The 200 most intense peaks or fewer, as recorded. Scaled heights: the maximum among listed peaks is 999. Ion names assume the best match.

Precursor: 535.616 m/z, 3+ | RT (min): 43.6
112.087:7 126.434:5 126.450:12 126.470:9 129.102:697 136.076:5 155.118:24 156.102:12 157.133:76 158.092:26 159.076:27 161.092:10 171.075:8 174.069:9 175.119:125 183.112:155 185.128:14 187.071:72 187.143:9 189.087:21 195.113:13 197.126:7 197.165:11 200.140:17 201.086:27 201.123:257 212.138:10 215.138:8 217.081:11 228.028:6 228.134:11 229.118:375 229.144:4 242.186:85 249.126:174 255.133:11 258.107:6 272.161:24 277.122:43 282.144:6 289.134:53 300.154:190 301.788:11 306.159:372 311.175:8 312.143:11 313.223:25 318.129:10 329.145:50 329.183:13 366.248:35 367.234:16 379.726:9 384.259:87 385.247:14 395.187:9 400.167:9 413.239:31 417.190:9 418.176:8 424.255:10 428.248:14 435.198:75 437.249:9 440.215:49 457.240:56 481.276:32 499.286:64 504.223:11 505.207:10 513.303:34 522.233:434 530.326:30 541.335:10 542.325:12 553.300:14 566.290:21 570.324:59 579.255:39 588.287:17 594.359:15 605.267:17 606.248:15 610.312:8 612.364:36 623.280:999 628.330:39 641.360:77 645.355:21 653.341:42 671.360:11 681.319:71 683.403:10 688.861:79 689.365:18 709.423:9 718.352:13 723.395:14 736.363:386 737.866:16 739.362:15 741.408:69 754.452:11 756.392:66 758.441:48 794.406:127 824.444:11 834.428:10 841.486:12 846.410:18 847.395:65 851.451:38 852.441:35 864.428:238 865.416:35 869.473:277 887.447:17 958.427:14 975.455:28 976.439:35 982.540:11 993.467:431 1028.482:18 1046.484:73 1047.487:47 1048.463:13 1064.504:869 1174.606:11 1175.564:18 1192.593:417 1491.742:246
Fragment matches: 175.119 (y1), 306.159 (y2), 435.198 (y3), 522.233 (y4), 623.280 (y5), 312.143 (y5^2+), 736.363 (y6), 864.428 (y7), 993.467 (y8), 1064.504 (y9), 1192.593 (y10), 653.341 (y11^2+), 688.861 (y12^2+), 1491.742 (y13), 229.118 (b2), 300.154 (b3), 413.239 (b4), 541.335 (b5), 612.364 (b6), 741.408 (b7), 869.473 (b8), 158.092 (y1-17), 289.134 (y2-17), 417.190 (y3-18), 418.176 (y3-17), 504.223 (y4-18), 505.207 (y4-17), 605.267 (y5-18), 606.248 (y5-17), 718.352 (y6-18), 846.410 (y7-18), 847.395 (y7-17), 975.455 (y8-18), 976.439 (y8-17), 1046.484 (y9-18), 1175.564 (y10-17), 588.287 (y10-17^2+), 737.866 (y13-17^2+), 282.144 (b3-18), 594.359 (b6-18), 723.395 (b7-18), 852.441 (b8-17), 201.123 (a2), 272.161 (a3), 157.133 (internal AL-28), 159.076 (internal DA-28), 161.092 (internal TS-28), 171.075 (internal TS-18), 185.128 (internal AL), 187.071 (internal DA), 187.143 (internal IT-28), 189.087 (internal TS), 197.126 (internal IT-18), 200.140 (internal KA), 201.086 (internal AE), 215.138 (internal IT), 217.081 (internal SE), 242.186 (internal LK), 258.107 (internal EQ), 313.223 (internal ALK), 318.129 (internal TSE), 329.145 (internal AEQ), 329.183 (internal KAE), 384.259 (internal ALKA), 428.248 (internal DALK), 457.240 (internal KAEQ), 112.087 (R-17 immonium), 689.365 (y12^2+ M+1), 1047.487 (y9-18 M+1)
Candidate peptides:
1. IDALKAEQITSEMR, probability 99%
Modified residues: none; Formula: C67H117N19O24S; Theoretical neutral mass: 1603.8240 Da; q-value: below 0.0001; Measured neutral mass: 1603.826 Da

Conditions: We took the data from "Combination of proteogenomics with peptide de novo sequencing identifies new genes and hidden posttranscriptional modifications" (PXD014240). Origin (species): Sordaria macrospora. Sample conditions: strain: R19027 (wild type); genotype: wild type; genome: PRJNA391581; material: mycelium; time: 7 days; medium: BMM liquid medium; method: trypsin digestion, pH 8. Proteolysis was carried out with trypsin.